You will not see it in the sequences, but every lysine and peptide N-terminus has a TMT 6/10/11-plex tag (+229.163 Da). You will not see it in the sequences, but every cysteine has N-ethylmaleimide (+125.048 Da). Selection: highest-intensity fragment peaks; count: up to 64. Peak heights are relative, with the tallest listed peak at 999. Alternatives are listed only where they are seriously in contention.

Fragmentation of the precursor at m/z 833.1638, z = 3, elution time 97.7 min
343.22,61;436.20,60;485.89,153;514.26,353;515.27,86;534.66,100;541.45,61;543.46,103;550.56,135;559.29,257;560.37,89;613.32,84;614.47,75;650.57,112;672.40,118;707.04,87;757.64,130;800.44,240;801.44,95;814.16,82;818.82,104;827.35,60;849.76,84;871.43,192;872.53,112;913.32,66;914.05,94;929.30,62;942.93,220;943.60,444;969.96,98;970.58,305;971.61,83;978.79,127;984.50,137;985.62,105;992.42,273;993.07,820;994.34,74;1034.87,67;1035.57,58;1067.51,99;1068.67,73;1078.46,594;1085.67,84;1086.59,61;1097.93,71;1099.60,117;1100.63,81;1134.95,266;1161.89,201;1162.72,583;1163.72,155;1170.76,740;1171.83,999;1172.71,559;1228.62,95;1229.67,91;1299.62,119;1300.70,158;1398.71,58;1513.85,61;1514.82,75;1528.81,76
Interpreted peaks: y4 = 514.26, y5 = 613.32, y6 = 970.58, y6^2 = 485.89, y7 = 1099.60, y7^2 = 550.56, y8 = 1228.62, y9 = 1299.62, y9^2 = 650.57, y10^2 = 707.04, y11 = 1513.85, y11^2 = 757.64, y12^2 = 814.16, y13^2 = 849.76, y14^2 = 913.32, y15^2 = 969.96, y16^2 = 1034.87, y17^2 = 1078.46, b1 = 343.22, b3 = 559.29, b4 = 672.40, b5 = 800.44, b6 = 871.43, b6^2 = 436.20, b7 = 984.50, b8 = 1085.67, b11 = 1398.71, b13^2 = 942.93, b14^2 = 993.07, b16^2 = 1097.93, b8-H2O = 1067.51, parent-H2O^3 = 827.35, y4 M+1 = 515.27, b3 M+1 = 560.37, b5 M+1 = 801.44, b6 M+1 = 872.53, y6 M+1 = 971.61, b7 M+1 = 985.62, b8 M+1 = 1086.59, y7 M+1 = 1100.63, y8 M+1 = 1229.67
Rank 1: LSEIQALTLAEEKVPLER [99%]
PTMs: only the fixed ones
Formula: C106[13C]8H195N25[15N]2O34
Monoisotopic mass: 2496.4569 Da
Precursor mass error: +5.1 ppm
Explained intensity: 52%
Bonds covered: 15 of 17
Organism: Mus musculus

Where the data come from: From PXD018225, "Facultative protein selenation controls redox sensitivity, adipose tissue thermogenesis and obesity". Organism of origin: Mus musculus. The sample was digested using trypsin. How were the spectra acquired? On LTQ Orbitrap Velos, using CID. Fragment tolerance: 0.5 m/z.